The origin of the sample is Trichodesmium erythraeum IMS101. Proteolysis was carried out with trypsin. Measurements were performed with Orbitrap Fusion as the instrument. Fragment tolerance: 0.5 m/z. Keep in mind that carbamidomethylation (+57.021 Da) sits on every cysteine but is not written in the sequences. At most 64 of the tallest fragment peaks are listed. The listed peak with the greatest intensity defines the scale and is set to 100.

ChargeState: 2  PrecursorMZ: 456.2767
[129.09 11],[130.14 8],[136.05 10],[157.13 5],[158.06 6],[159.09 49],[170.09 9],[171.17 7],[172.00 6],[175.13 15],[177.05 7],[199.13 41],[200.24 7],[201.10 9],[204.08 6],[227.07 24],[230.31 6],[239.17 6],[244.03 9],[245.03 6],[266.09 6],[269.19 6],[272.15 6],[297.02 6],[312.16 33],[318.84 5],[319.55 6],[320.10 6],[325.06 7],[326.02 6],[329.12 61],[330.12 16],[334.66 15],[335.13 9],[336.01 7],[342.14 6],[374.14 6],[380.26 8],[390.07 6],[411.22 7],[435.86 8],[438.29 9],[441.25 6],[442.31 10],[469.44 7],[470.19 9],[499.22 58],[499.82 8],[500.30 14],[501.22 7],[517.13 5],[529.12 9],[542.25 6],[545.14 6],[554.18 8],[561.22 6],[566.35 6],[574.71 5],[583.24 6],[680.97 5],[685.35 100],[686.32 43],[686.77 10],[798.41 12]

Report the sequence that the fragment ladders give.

For the precursor at m/z 456.2767 in charge state 2+, the neutral mass is 910.539 Da.

Starting from water plus a proton (19.018), the y series reads from the C-terminus:
y1 175.13: +156.11 = R
y3 329.12: +153.99 = a gap that fits G + P (order open)
y4 442.31: +113.19 = L/I
y5 499.22: +56.91 = G
y6 685.35: +186.13 = W
y7 798.41: +113.06 = L/I
Final y -> MH+: 113.14 = L/I

With a proton (1.007) as the starting point, the b ladder from the N-terminus reads:
b2 227.07: +226.06 = a gap that fits E + P, or L/I + L/I (order open)
b4 470.19: +243.12 = a gap that fits D + K/Q, or E + N, or G + W, or R + S (order open)
b5 583.24: +113.05 = L/I
MH+ less water exceeds the last b ion by 310.30, corresponding to a gap that fits F + Y, or M(+15.99) + Y (order open)

These singly charged ions give only part of the sequence: LLWGL(153.99 Da)R. Mass does not tell L from I, so L stands for either.

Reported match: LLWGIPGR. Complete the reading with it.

Gap 153.99 -> PG (154.074)
Whole peptide: calculated 910.539 Da, measured 910.539.

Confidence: secure
Ion assignments: y6 at 685.35, y3 at 329.12, y5 at 499.22, immonium W at 159.09, y6 iso1 at 686.32, a2 at 199.13, y3-NH3 at 312.16, b2 at 227.07, y1 at 175.13, y7 at 798.41, y4 at 442.31, b4 at 470.19, y1-NH3 at 158.06, b5 at 583.24, y1-H2O at 157.13